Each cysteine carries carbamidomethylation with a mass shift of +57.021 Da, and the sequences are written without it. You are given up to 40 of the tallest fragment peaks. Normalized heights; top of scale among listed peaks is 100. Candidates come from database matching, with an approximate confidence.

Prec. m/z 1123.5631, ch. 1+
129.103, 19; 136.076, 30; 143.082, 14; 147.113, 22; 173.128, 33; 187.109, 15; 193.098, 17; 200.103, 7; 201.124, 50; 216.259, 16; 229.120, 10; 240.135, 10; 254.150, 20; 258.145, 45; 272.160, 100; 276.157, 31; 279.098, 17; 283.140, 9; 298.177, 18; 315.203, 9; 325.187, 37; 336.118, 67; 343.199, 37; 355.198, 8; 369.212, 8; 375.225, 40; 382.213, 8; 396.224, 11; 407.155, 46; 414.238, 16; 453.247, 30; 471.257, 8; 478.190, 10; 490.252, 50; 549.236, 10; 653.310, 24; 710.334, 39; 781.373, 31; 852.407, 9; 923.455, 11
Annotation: 147.113 y1 +K, 276.157 y2 +E, 375.225 y3 +V, 490.252 y4 +D, 653.310 y5 +Y, 710.334 y6 +G, 781.373 y7 +A, 852.407 y8 +A, 923.455 y9 +A, 201.124 b2 +SL, 272.160 b3 +A, 343.199 b4 +A, 414.238 b5 +A, 471.257 b6 +G, 129.103 y1-H2O, 258.145 y2-H2O, 396.224 b5-H2O, 453.247 b6-H2O, 173.128 a2, 315.203 a4, 143.082 int AA, 200.103 int AAG, 229.120 int VE, 279.098 int YD, 336.118 int GYD, 407.155 int AGYD, 136.076 immonium Y
Match: SLAAAGYDVEK
Reliability: very strong, 99%
Modified residues: none; Chemical formula: C49H78N12O18; Monoisotopic mass: 1122.5557 Da; Precursor mass error: +0.1 ppm; Backbone bonds with an ion: 9 of 10; Protein: Histone H1.1 (H1-1, P43275); Protein positions: 67-77; Taxon: Mus musculus

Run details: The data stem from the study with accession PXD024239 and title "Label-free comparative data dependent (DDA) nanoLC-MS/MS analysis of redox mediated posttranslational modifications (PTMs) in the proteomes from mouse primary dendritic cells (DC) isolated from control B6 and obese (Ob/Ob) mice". The sample was prepared from Mus musculus. Digestion enzyme: trypsin. Mass spectrometer used: Q Exactive HF.